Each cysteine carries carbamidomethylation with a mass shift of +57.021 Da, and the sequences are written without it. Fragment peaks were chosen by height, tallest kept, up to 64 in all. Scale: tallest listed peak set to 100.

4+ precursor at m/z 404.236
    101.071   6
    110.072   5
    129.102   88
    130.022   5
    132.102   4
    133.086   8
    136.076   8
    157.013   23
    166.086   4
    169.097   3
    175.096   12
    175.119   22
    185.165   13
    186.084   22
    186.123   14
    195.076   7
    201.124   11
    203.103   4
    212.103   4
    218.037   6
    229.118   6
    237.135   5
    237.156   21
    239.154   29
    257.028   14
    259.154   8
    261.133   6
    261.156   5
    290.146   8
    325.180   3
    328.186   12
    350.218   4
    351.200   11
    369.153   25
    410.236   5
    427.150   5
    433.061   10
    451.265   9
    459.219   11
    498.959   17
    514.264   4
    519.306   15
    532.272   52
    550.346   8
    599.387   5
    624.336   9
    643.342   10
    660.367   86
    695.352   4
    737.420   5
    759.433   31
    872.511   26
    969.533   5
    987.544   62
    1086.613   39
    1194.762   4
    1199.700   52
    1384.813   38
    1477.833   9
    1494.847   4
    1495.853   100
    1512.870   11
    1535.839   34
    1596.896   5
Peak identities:
- 175.119: y1
- 290.146: y2
- 532.272: y4
- 660.367: y5
- 759.433: y6
- 872.511: y7
- 987.544: y8
- 1086.613: y9
- 1199.700: y10
- 1384.813: y12
- 1512.870: y13
- 514.264: y4-18
- 643.342: y5-17
- 969.533: y8-18
- 1495.853: y13-17
- 212.103: b2-18
- 186.123: internal-GK
- 201.124: internal-DL-28
- 229.118: internal-DL
- 328.186: internal-IVD
- 101.071: imm. Q
Proposed peptide: TQGKIVDLVKELDR 99%
Modifications: none
Calculated mass: 1612.9148 Da
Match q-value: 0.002
From protein: Alpha-1-antitrypsin (SERPINA1, P01009)
Species: Homo sapiens
Measured neutral mass: 1612.915 Da
Residues the ladder does not order: G3-K4, E11-L12

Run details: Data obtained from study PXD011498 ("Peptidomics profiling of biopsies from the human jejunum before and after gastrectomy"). Source organism: Homo sapiens. Sample conditions: material: jejunum biopsy tissue; extract: peptides, guanidine HCl homogenate, acetonitrile precipitation, HLB solid phase extraction, reduced and alkylated. The spectra come from peptides that were not subjected to protease digestion. The data come from Q Exactive.